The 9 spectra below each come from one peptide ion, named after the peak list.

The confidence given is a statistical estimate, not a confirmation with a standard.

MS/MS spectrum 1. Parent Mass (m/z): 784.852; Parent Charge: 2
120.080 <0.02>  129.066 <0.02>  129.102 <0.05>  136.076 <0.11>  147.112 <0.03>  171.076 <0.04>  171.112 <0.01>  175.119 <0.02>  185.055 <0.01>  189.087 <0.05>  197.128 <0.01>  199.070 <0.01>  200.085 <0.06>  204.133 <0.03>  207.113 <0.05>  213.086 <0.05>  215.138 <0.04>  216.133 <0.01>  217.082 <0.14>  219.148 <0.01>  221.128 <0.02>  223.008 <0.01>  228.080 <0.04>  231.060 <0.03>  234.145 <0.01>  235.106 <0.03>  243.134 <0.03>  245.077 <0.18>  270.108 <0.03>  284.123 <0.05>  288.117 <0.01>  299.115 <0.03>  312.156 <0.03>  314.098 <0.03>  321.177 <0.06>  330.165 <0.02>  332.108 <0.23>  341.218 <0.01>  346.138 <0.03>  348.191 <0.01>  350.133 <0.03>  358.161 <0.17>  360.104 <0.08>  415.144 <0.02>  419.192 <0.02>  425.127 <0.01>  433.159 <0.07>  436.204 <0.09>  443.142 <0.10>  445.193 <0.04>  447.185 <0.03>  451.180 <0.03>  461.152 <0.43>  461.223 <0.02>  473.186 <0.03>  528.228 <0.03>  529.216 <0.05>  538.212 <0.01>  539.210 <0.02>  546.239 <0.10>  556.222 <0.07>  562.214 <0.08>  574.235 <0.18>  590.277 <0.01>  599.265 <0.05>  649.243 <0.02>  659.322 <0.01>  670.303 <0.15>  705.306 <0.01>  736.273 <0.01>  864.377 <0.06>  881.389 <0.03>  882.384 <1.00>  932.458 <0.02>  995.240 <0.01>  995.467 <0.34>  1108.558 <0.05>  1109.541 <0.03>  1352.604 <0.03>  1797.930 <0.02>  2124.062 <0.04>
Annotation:
- 147.112: y1 +K
- 234.145: y2 +S
- 321.177: y3 +S
- 436.204: y4 +D
- 599.265: y5 +Y
- 670.303: y6 +A
- 882.384: y8 +PD
- 995.467: y9 +I
- 1108.558: y10 +I
- 217.082: b2 +TD
- 332.108: b3 +D
- 461.152: b4 +E
- 574.235: b5 +I
- 129.102: y1-H2O
- 216.133: y2-H2O
- 864.377: y8-H2O
- 199.070: b2-H2O
- 314.098: b3-H2O
- 443.142: b4-H2O
- 556.222: b5-H2O
- 881.389: b8-H2O
- 189.087: a2
- 433.159: a4
- 546.239: a5
- 207.113: int AY-CO
- 213.086: int PD
- 215.138: int EI-CO
- 231.060: int DD
- 235.106: int AY
- 243.134: int EI
- 245.077: int DE
- 284.123: int PDA
- 350.133: int DAY
- 358.161: int DEI
- 360.104: int DDE
- 447.185: int PDAY
- 473.186: int DDEI
- 562.214: int PDAYD
- 649.243: int PDAYDS
- 136.076: immonium Y
Call: TDDEIIPDAYDSSK - confident, 99%

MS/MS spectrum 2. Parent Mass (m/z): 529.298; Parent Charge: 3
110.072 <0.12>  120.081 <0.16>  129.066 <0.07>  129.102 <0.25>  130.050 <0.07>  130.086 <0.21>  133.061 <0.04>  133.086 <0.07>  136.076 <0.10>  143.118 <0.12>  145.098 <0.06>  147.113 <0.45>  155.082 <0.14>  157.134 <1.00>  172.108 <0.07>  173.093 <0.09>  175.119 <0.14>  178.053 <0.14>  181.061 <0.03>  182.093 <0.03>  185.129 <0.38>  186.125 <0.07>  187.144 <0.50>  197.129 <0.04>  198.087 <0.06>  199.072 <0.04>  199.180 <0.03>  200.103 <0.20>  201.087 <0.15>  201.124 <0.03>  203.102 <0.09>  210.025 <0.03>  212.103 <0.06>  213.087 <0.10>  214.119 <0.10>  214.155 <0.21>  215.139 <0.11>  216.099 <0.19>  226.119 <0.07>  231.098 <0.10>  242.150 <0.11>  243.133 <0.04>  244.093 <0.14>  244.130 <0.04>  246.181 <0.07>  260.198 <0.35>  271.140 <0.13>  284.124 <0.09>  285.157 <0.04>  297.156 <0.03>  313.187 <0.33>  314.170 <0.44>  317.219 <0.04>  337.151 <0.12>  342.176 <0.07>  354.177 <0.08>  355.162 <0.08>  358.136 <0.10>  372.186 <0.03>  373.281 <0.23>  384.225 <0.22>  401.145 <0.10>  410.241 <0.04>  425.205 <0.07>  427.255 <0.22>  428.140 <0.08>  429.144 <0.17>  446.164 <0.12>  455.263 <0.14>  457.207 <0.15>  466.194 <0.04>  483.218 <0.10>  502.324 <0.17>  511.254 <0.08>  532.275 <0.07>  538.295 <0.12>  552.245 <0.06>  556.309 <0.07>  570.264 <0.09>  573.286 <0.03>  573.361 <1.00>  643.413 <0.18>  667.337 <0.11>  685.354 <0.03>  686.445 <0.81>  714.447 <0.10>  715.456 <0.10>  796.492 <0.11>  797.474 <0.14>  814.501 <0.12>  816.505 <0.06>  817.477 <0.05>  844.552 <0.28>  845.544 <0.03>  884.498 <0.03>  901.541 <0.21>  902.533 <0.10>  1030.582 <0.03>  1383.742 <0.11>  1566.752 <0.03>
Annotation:
- 147.113: y1 +K
- 260.198: y2 +L
- 373.281: y3 +L
- 187.144: y3++
- 502.324: y4 +E
- 573.361: y5 +A
- 686.445: y6 +I
- 814.501: y7 +Q
- 901.541: y8 +S
- 1030.582: y9 +E
- 185.129: b2 +AI
- 313.187: b3 +Q
- 384.225: b4 +A
- 455.263: b5 +A
- 556.309: b6 +T
- 685.354: b7 +E
- 129.102: y1-H2O
- 130.086: y1-NH3
- 796.492: y7-H2O
- 797.474: y7-NH3
- 1383.742: y13-H2O
- 538.295: b6-H2O
- 667.337: b7-H2O
- 157.134: a2
- 145.098: int AT-CO
- 155.082: int AT-H2O
- 172.108: int QA-CO
- 173.093: int AT
- 198.087: int SQ-H2O
- 200.103: int QA
- 201.087: int AE
- 203.102: int TE-CO
- 213.087: int TE-H2O
- 214.155: int IQ-CO
- 215.139: int EL-CO
- 216.099: int SQ
- 226.119: int AAT-H2O
- 231.098: int TE
- 242.150: int IQ
- 243.133: int EL
- 244.130: int AAT
- 271.140: int QAA
- 314.170: int IAE
- 372.186: int QAAT
- 427.255: int IAEL
Call: AIQAATESQIAELLK - confident, 99%

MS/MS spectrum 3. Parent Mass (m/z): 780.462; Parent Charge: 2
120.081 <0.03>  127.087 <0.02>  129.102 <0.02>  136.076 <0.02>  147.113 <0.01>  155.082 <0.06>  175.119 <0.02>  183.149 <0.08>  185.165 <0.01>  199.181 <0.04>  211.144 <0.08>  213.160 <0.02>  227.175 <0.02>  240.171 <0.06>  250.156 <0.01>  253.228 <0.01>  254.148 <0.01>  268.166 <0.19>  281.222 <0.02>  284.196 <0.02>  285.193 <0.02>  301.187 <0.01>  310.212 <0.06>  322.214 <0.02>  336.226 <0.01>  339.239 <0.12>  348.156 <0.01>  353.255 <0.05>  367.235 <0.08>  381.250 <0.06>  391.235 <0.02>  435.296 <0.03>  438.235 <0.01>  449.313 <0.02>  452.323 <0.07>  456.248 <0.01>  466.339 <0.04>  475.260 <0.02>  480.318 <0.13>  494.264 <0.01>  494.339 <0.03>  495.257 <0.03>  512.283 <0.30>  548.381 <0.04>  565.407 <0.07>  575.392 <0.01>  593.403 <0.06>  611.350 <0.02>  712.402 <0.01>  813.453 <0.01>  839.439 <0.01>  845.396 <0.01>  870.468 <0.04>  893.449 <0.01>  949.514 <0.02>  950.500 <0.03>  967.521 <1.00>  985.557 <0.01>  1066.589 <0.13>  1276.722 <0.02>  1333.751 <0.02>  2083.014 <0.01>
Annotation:
- 147.113: y1 +K
- 301.187: y3 +GP
- 512.283: y5 +PN
- 611.350: y6 +V
- 712.402: y7 +T
- 813.453: y8 +T
- 870.468: y9 +G
- 967.521: y10 +P
- 1066.589: y11 +V
- 1276.722: y13 +PI
- 1333.751: y14 +G
- 227.175: b2 +LL
- 284.196: b3 +G
- 381.250: b4 +P
- 494.339: b5 +I
- 593.403: b6 +V
- 129.102: y1-H2O
- 495.257: y5-NH3
- 949.514: y10-H2O
- 950.500: y10-NH3
- 475.260: y10-H2O++
- 575.392: b6-H2O
- 199.181: a2
- 353.255: a4
- 466.339: a5
- 565.407: a6
- 127.087: int GP-CO
- 155.082: int GP
- 183.149: int PI-CO
- 185.165: int IV-CO
- 211.144: int PI
- 213.160: int IV
- 254.148: int VPG
- 268.166: int LGP
- 310.212: int PIV
- 367.235: int GPIV
- 456.248: int PGTTV
Call: LLGPIVPGTTVPNGPK - confident, 99%

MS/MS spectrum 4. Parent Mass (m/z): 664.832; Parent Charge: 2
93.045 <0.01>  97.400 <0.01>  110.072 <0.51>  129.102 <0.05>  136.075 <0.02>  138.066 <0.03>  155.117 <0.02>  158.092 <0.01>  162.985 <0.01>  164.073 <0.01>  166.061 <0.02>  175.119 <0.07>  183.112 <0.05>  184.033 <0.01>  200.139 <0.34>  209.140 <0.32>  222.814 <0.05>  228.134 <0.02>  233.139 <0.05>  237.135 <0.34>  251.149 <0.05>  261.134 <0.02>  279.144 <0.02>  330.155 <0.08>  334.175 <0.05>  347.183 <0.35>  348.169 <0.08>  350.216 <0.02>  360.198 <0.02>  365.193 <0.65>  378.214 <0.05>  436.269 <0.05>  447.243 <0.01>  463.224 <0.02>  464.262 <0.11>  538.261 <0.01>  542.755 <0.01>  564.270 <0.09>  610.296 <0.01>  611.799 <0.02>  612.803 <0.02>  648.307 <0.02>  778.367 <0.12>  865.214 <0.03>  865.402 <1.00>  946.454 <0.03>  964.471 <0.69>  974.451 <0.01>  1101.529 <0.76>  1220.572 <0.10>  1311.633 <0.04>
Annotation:
- 175.119: y1 +R
- 463.224: y4 +NSS
- 564.270: y5 +T
- 778.367: y7 +DV
- 865.402: y8 +S
- 964.471: y9 +V
- 1101.529: y10 +H
- 228.134: b2 +NI
- 365.193: b3 +H
- 464.262: b4 +V
- 158.092: y1-NH3
- 946.454: y9-H2O
- 542.755: y10-NH3++
- 347.183: b3-H2O
- 348.169: b3-NH3
- 648.307: b6-H2O
- 200.139: a2
- 436.269: a4
- 209.140: int HV-CO
- 237.135: int HV
- 251.149: int IH
- 350.216: int IHV
- 110.072: immonium H
Call: NIHVSDVTNSSR - confident, 99%

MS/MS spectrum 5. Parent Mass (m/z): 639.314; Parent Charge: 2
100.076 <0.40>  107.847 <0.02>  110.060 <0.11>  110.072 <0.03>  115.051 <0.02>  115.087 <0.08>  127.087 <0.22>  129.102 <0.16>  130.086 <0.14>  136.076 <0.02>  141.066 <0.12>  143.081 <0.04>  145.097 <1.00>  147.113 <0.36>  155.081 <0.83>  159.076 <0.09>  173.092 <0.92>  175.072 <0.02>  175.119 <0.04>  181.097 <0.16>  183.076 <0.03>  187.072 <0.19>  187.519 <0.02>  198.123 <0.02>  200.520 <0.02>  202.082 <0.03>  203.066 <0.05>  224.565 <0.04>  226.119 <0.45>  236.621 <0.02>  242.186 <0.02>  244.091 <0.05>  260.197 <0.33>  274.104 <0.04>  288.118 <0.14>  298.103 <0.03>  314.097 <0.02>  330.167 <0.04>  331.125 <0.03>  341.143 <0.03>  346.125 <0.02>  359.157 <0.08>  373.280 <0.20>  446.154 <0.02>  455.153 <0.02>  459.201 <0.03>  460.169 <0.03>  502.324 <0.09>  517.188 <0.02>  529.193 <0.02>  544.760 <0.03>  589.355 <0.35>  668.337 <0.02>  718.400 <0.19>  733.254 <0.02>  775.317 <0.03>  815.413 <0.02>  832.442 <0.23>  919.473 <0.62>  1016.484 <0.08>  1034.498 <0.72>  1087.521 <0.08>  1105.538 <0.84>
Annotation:
- 147.113: y1 +K
- 260.197: y2 +L
- 373.280: y3 +I
- 502.324: y4 +E
- 589.355: y5 +S
- 718.400: y6 +E
- 832.442: y7 +N
- 919.473: y8 +S
- 1034.498: y9 +D
- 1105.538: y10 +A
- 173.092: b2 +AT
- 359.157: b4 +AD
- 129.102: y1-H2O
- 130.086: y1-NH3
- 242.186: y2-H2O
- 815.413: y7-NH3
- 1016.484: y9-H2O
- 1087.521: y10-H2O
- 544.760: y10-NH3++
- 155.081: b2-H2O
- 226.119: b3-H2O
- 341.143: b4-H2O
- 145.097: a2
- 159.076: int AD-CO
- 175.072: int DS-CO
- 187.072: int AD
- 202.082: int SN
- 203.066: int DS
- 244.091: int NE
- 274.104: int ADS
- 288.118: int TAD
- 330.167: int SEI
- 331.125: int SNE
- 346.125: int ESE
- 446.154: int DSNE
- 460.169: int NESE
Call: ATADSNESEILK - confident, 99%

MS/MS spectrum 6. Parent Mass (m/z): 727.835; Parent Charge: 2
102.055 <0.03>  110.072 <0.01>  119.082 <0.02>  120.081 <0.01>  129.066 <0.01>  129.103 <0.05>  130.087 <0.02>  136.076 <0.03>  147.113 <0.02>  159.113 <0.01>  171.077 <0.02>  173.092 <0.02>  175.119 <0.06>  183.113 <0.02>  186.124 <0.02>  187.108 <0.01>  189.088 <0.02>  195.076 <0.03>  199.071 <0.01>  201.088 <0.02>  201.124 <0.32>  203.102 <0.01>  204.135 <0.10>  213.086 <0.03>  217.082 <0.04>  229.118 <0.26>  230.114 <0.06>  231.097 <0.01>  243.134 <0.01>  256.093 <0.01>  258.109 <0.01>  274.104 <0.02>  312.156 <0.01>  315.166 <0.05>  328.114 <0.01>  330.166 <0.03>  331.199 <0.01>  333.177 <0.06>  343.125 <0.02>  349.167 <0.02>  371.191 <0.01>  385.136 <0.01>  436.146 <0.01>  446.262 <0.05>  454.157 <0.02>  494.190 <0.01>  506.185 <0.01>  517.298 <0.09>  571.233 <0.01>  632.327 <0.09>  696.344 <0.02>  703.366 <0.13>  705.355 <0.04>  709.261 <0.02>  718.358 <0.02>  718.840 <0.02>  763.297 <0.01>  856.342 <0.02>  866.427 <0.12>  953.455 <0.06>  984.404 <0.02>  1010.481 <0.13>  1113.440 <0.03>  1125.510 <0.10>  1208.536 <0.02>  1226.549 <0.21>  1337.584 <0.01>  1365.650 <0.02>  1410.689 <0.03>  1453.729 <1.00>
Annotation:
- 147.113: y1 +K
- 204.135: y2 +G
- 333.177: y3 +E
- 446.262: y4 +L
- 517.298: y5 +A
- 632.327: y6 +D
- 703.366: y7 +A
- 866.427: y8 +Y
- 953.455: y9 +S
- 1010.481: y10 +G
- 1125.510: y11 +D
- 1226.549: y12 +T
- 229.118: b2 +VE
- 330.166: b3 +T
- 129.103: y1-H2O
- 130.087: y1-NH3
- 186.124: y2-H2O
- 187.108: y2-NH3
- 315.166: y3-H2O
- 1208.536: y12-H2O
- 1337.584: y13-H2O
- 312.156: b3-H2O
- 571.233: b6-H2O
- 201.124: a2
- 189.088: int TD-CO
- 199.071: int TD-H2O
- 203.102: int ET-CO
- 213.086: int ET-H2O
- 217.082: int TD
- 231.097: int ET
- 243.134: int LE
- 256.093: int TDG-H2O
- 258.109: int ADA
- 274.104: int TDG
- 371.191: int ADAL
- 102.055: immonium E
- 136.076: immonium Y
Call: VETDGSYADALEGK - confident, 99%

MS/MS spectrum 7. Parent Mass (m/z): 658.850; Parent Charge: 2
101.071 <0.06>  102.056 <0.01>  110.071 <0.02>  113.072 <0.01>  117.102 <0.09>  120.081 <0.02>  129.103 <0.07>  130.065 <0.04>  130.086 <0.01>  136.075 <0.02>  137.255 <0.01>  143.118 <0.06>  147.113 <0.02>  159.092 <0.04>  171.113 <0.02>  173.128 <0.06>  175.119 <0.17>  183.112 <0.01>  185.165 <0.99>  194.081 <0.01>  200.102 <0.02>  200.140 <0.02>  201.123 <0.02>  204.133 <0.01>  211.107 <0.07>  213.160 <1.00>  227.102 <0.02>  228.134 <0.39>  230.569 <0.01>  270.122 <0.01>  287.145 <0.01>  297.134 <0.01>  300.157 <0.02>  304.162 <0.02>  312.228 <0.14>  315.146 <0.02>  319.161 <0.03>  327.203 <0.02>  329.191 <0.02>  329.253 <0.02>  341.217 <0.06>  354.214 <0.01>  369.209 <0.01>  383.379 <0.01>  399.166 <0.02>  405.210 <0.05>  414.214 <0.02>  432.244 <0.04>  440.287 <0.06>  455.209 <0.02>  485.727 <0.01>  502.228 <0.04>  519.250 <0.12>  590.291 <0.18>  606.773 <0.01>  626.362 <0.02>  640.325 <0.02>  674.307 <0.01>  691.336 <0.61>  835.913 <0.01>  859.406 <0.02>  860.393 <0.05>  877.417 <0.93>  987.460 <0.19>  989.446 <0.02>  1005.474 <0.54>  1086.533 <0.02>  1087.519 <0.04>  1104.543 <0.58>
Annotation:
- 175.119: y1 +R
- 304.162: y2 +E
- 405.210: y3 +T
- 519.250: y4 +N
- 590.291: y5 +A
- 691.336: y6 +T
- 877.417: y7 +W
- 1005.474: y8 +Q
- 1104.543: y9 +V
- 213.160: b2 +VI
- 312.228: b3 +V
- 440.287: b4 +Q
- 626.362: b5 +W
- 502.228: y4-NH3
- 674.307: y6-NH3
- 859.406: y7-H2O
- 860.393: y7-NH3
- 987.460: y8-H2O
- 1086.533: y9-H2O
- 1087.519: y9-NH3
- 185.165: a2
- 200.140: int VQ-CO
- 228.134: int VQ
- 315.146: int QW
- 341.217: int IVQ
- 414.214: int VQW
- 101.071: immonium Q
- 102.056: immonium E
- 159.092: immonium W
Call: VIVQWTANTER - confident, 99%

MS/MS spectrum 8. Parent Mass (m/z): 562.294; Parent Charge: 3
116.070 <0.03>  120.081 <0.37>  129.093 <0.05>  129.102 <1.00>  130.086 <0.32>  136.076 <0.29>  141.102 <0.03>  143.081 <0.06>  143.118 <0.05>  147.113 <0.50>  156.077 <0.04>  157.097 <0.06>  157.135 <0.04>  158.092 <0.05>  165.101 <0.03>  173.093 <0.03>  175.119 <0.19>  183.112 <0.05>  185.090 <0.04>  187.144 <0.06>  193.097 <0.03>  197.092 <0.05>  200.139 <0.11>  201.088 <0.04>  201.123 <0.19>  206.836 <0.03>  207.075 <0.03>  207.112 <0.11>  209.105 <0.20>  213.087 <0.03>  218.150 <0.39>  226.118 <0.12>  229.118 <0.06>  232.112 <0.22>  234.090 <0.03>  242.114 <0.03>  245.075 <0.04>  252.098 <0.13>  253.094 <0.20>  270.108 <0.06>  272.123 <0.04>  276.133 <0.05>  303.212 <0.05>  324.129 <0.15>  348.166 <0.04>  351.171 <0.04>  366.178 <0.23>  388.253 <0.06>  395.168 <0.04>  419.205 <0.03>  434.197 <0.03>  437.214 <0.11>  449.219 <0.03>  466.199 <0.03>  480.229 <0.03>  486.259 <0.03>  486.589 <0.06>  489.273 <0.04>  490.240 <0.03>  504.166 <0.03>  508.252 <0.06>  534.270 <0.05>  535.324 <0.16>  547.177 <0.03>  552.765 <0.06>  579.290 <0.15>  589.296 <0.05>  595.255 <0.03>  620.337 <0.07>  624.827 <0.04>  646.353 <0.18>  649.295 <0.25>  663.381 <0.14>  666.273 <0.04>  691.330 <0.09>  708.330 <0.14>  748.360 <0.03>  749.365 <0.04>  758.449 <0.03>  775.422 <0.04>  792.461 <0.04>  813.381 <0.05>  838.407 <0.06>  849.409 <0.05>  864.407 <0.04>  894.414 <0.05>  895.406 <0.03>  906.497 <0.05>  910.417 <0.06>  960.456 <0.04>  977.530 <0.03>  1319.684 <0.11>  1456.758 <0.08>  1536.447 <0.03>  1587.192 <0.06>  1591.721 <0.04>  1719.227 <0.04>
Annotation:
- 147.113: y1 +K
- 218.150: y2 +A
- 388.253: y4 +GI
- 535.324: y5 +F
- 663.381: y6 +Q
- 906.497: y8 +DK
- 977.530: y9 +A
- 489.273: y9++
- 624.827: y12++ +AAE
- 1319.684: y13 +A
- 1456.758: y14 +H
- 486.259: y14+++
- 229.118: b2 +ID
- 366.178: b3 +H
- 437.214: b4 +A
- 508.252: b5 +A
- 579.290: b6 +A
- 708.330: b7 +E
- 129.102: y1-H2O
- 130.086: y1-NH3
- 200.139: y2-H2O
- 646.353: y6-NH3
- 348.166: b3-H2O
- 419.205: b4-H2O
- 490.240: b5-H2O
- 201.123: a2
- 272.123: int AAE
- 324.129: int DHA
- 395.168: int DHAA
- 120.081: immonium F
Call: IDHAAAEADKQFGIAK - confident, 99%

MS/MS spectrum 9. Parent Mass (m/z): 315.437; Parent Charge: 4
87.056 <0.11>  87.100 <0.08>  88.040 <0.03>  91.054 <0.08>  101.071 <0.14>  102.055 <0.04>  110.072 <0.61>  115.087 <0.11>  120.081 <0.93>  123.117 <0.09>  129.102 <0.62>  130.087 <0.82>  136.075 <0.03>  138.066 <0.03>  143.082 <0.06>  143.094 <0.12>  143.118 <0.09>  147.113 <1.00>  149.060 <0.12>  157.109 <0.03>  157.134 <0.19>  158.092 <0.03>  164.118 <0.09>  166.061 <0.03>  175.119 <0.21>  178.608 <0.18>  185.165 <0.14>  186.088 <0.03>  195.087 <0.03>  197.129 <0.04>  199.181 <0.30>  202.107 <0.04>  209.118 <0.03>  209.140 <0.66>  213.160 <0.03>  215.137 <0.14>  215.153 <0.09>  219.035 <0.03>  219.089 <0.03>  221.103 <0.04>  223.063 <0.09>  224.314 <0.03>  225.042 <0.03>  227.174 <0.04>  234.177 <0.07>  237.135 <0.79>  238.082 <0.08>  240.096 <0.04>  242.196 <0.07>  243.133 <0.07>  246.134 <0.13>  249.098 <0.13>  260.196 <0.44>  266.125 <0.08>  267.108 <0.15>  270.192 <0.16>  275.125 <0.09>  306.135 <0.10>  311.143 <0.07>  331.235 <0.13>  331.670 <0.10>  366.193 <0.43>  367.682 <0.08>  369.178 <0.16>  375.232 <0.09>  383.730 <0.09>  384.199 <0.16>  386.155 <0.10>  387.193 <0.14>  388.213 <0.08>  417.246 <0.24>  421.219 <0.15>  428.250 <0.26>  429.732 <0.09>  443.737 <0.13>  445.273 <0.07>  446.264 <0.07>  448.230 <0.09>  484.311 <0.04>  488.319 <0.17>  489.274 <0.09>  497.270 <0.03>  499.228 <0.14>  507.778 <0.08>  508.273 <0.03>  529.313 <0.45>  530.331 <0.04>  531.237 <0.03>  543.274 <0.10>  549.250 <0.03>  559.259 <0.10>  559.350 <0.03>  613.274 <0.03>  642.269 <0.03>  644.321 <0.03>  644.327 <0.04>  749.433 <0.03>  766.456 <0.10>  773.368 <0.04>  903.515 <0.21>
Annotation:
- 147.113: y1 +K
- 260.196: y2 +I
- 766.456: y6
- 383.730: y6++
- 903.515: y7 +H
- 227.174: b2 +LL
- 443.737: b7++
- 129.102: y1-H2O
- 130.087: y1-NH3
- 484.311: y4-NH3
- 749.433: y6-NH3
- 507.778: y8-H2O++
- 508.273: y8-NH3++
- 199.181: a2
- 101.071: immonium Q
- 102.055: immonium E
- 110.072: immonium H
Call: LLEHHQQLIK - confident, 99%

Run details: Organism(s): Verticillium dahliae JR2. Peptides were produced with trypsin as the protease. Instrument = Q Exactive HF. Processing: isotope clusters collapsed and converted to charge 1; other peaks left as measured.